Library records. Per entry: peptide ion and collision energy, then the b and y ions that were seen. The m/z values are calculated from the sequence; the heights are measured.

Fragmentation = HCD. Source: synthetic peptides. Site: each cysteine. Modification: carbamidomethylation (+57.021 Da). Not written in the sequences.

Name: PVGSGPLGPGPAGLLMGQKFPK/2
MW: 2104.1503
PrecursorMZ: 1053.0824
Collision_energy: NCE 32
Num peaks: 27
147.113 23 y(1)
197.128 16 b(2)
244.166 64 y(2)
254.150 20 b(3)
341.182 20 b(4)
391.234 50 y(3)
398.203 20 b(5)
519.329 16 y(4)
608.340 27 b(7)
665.362 28 b(8)
704.409 32 y(6)
720.905 33 y(14)^2
749.416 36 y(15)^2
835.449 22 y(7)
854.484 26 y(17)^2
882.995 24 y(18)^2
931.503 30 b(20)^2
955.022 22 y(20)^2
987.526 23 b(12)
1004.556 14 y(21)^2
1044.547 27 b(13)
1118.639 21 y(10)
1157.631 19 b(14)
1286.729 34 y(12)
1343.750 25 y(13)
1440.803 100 y(14)
1497.825 74 y(15)

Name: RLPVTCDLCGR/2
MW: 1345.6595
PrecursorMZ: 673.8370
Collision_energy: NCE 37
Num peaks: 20
175.119 25 y(1)
232.140 11 y(2)
270.192 23 b(2)
284.184 1 b(5)^2
392.171 6 y(3)
466.314 14 b(4)
505.255 95 y(4)
539.244 13 y(9)^2
567.361 7 b(5)
620.282 9 y(5)
727.392 8 b(6)
780.313 10 y(6)
842.419 100 b(7)
881.360 34 y(7)
955.503 14 b(8)
980.429 12 y(8)
1077.482 83 y(9)
1115.534 6 b(9)
1172.555 8 b(10)
1190.566 29 y(10)

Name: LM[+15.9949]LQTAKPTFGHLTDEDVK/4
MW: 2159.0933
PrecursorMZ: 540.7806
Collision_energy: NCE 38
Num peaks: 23
147.113 72 y(1)
246.181 100 y(2)
261.127 40 b(2)
361.208 7 y(3)
374.211 8 b(3)
478.738 8 y(8)^2
490.251 16 y(4)
502.269 4 b(4)
507.249 9 y(9)^2
580.783 7 y(10)^2
603.317 4 b(5)
605.278 11 y(5)
631.307 10 y(11)^2
679.833 27 y(12)^2
706.325 31 y(6)
743.880 6 y(13)^2
779.399 3 y(14)^2
819.409 24 y(7)
956.468 4 y(8)
1013.490 10 y(9)
1160.558 6 y(10)
1261.606 3 y(11)
1358.659 14 y(12)

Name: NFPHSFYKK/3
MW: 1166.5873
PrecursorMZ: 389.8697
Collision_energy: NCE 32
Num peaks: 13
147.113 100 y(1)
219.639 4 y(3)^2
262.119 5 b(2)
275.208 38 y(2)
293.173 9 y(4)^2
336.689 14 y(5)^2
405.219 81 y(6)^2
438.271 26 y(3)
453.745 71 y(7)^2
527.279 25 y(8)^2
585.340 14 y(4)
672.372 70 y(5)
809.430 25 y(6)

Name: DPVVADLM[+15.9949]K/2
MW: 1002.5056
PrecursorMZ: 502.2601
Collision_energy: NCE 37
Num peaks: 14
147.113 15 y(1)
213.087 100 b(2)
294.148 76 y(2)
312.155 83 b(3)
407.232 37 y(3)
411.224 11 b(4)
444.747 4 y(8)^2
482.261 13 b(5)
522.259 21 y(4)
593.296 58 y(5)
597.288 3 b(6)
692.365 51 y(6)
710.372 1 b(7)
791.433 16 y(7)

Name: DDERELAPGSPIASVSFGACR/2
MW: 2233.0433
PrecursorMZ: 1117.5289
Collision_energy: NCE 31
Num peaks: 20
175.119 4 y(1)
463.208 1 y(4)
516.205 2 b(4)
645.247 2 b(5)
697.309 2 y(6)
703.348 2 y(14)^2
758.332 3 b(6)
796.377 1 y(7)
829.369 8 b(7)
883.409 2 y(8)
937.981 9 y(18)^2
983.443 1 b(9)
1002.502 100 y(19)^2
1060.016 22 y(20)^2
1070.475 2 b(10)
1164.583 2 y(11)
1280.612 1 b(12)
1405.689 9 y(14)
1476.726 1 y(15)
1718.853 1 y(17)

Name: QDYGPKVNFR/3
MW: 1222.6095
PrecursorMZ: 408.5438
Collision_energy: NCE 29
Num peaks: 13
175.119 18 y(1)
244.093 2 b(2)
322.187 19 y(2)
332.200 11 y(5)^2
380.727 55 y(6)^2
409.238 100 y(7)^2
436.230 57 y(3)
490.769 42 y(8)^2
535.299 75 y(4)
548.283 17 y(9)^2
663.394 37 y(5)
760.446 11 y(6)
817.468 9 y(7)

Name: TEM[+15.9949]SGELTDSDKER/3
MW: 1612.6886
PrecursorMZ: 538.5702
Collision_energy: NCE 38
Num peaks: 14
175.119 53 y(1)
231.098 46 b(2)
304.162 12 y(2)
317.661 22 y(5)^2
425.699 19 y(7)^2
432.257 34 y(3)
482.241 33 y(8)^2
547.283 26 y(4)
575.273 38 y(10)^2
618.789 30 y(11)^2
634.315 71 y(5)
749.342 55 y(6)
850.390 100 y(7)
963.474 38 y(8)

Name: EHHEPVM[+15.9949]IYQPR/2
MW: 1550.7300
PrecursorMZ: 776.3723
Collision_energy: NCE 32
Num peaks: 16
175.119 3 y(1)
267.109 100 b(2)
272.172 12 y(2)
404.168 44 b(3)
510.271 7 y(8)^2
533.210 32 b(4)
563.294 7 y(4)
643.322 33 y(10)^2
676.378 7 y(5)
711.851 10 y(11)^2
729.331 1 b(6)
823.413 4 y(6)
922.482 2 y(7)
1019.534 84 y(8)
1148.577 22 y(9)
1285.636 14 y(10)

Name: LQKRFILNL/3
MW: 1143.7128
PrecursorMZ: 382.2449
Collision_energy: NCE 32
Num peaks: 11
132.102 100 y(1)
242.150 56 b(2)
246.145 7 y(2)
337.211 17 b(5)^2
393.753 66 b(6)^2
450.295 21 b(7)^2
507.316 36 b(8)^2
526.346 21 b(4)
673.414 89 b(5)
786.498 82 b(6)
899.583 13 b(7)